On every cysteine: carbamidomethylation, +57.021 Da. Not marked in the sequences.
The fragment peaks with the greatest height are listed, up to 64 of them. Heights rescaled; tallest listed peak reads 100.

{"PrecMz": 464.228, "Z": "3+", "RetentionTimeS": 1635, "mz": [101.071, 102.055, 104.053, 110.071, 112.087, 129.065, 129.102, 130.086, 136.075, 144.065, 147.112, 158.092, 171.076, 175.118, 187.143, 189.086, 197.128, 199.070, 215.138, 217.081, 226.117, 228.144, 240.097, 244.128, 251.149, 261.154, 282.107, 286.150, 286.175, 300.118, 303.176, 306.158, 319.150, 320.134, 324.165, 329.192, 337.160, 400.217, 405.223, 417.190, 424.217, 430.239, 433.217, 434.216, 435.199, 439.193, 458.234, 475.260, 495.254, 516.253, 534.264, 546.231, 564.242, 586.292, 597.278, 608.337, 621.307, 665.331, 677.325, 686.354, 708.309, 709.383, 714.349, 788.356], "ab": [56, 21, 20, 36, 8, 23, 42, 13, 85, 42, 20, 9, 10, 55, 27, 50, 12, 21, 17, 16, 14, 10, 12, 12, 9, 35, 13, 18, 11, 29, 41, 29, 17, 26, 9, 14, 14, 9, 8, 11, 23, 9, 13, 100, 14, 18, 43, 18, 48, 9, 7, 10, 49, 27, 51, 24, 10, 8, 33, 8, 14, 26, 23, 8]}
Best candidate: RATEQQLEEMR
How sure: 99%
Mods: none
Formula: C55H95N19O21S
Intensity explained: 30%
Bonds covered: 9 of 10
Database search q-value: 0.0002
Source protein: Myosin-9 (MYH9, A0A671YDP7)
Location: 1554-1564
Organism: Sparus aurata
Neutral mass: 1389.662 Da
Fragment assignments: 175.12: y1, 306.16: y2, 435.20: y3, 564.24: y4, 677.33: y5, 228.14: b2, 329.19: b3, 458.23: b4, 586.29: b5, 714.35: b6, 158.09: y1-NH3, 417.19: y3-H2O, 546.23: y4-H2O, 788.36: y6-NH3, 430.24: a4, 686.35: a6, 101.07: Imm-Q, 102.06: Imm-E, 104.05: Imm-M, 112.09: Imm-R-NH3
Looks chimeric with: DTTLAYNK, charge 2, m/z 463.24; its peaks: 147.11: y1, 217.08: b2, 261.15: y2, 424.22: y3, 495.25: y4, 608.34: y5, 709.38: y6

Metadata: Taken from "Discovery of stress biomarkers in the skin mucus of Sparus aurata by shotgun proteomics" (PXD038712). Material from Sparus aurata was analysed. Conditions of this sample: material: skin mucus; treatment: hypoxia. Proteins were proteolysed with trypsin. For these measurements the instrument was Q Exactive.